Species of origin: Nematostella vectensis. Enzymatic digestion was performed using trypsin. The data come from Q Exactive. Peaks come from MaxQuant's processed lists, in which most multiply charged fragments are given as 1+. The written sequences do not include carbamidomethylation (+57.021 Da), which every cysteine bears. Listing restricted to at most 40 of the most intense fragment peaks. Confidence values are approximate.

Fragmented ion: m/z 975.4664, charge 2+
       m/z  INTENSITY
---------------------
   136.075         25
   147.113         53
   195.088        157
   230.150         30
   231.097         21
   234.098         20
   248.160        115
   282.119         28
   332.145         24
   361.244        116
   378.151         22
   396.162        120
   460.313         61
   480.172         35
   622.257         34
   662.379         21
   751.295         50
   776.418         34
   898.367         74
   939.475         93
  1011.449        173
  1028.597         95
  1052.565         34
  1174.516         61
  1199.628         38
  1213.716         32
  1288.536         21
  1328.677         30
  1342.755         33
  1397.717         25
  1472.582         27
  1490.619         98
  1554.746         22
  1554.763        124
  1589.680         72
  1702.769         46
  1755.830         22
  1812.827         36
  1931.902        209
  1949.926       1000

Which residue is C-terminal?
Lysine (K).

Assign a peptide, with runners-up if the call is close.
HGSNPEEFIYNSDVLTK
Estimated confidence: secure, 99%
Not ruled out: none in contention

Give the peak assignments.
136.08 (imm(Y)), 147.11 (y1), 195.09 (b2), 230.15 (y2-H2O), 248.16 (y2), 282.12 (b3), 361.24 (y3), 378.15 (b4-H2O), 396.16 (b4), 460.31 (y4), 480.17 (int YNSD), 622.26 (b6), 751.30 (b7), 776.42 (y7), 898.37 (b8), 939.48 (y8), 1011.45 (b9), 1052.57 (y9), 1174.52 (b10), 1199.63 (y10), 1328.68 (y11), 1490.62 (b13), 1554.76 (y13), 1589.68 (b14), 1702.77 (b15), 1755.83 (y15), 1949.93 (prec)

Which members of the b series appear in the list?
b2, b3, b4, b6, b7, b8, b9, b10, b13, b14 and b15.